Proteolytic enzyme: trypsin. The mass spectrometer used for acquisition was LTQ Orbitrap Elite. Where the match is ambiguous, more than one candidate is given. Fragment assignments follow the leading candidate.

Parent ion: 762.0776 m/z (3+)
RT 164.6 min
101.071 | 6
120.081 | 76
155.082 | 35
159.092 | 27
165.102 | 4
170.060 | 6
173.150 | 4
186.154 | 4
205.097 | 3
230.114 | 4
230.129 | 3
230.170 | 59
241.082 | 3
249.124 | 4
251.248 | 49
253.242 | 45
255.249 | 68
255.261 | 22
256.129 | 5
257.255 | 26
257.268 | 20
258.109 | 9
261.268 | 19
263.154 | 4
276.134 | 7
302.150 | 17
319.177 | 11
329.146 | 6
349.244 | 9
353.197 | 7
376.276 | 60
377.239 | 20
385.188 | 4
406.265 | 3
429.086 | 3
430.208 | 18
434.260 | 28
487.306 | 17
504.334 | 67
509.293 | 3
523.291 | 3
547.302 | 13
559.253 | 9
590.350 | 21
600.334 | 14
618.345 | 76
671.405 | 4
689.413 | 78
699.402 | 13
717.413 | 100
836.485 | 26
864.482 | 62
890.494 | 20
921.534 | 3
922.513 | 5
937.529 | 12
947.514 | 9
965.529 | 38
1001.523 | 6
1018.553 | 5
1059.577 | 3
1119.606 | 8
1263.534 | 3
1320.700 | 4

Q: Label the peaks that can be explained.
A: 101.071: Imm-Q; 120.081: Imm-F; 155.082: GP internal; 159.092: Imm-W; 205.097: GF internal; 230.114: QE-CO internal; 230.170: cleaved tag; 249.124: FT internal; 256.129: TPG internal; 258.109: QE internal; 276.134: FQ internal; 302.150: PGF internal; 329.146: QEA internal; 349.244: a1; 376.276: y1; 377.239: b1; 406.265: a2; 430.208: PGFQ internal; 434.260: b2; 487.306: y2-NH3; 504.334: y2; 559.253: PGFQE internal; 590.350: a4; 600.334: b4-H2O; 618.345: b4; 699.402: b5-H2O; 717.413: b5; 836.485: a6; 864.482: b6; 890.494: y5; 937.529: a7; 947.514: b7-H2O; 965.529: b7; 1001.523: y6-NH3; 1018.553: y6; 1119.606: b9

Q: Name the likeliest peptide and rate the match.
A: (tmt)-FGPSVFTPGFQEAWQK(tmt)
Match confidence: firm, 99%
Other candidates: none in contention

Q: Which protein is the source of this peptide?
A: Hemoglobin subunit epsilon 1 (A0A3Q2GKV3), residues 119 to 134.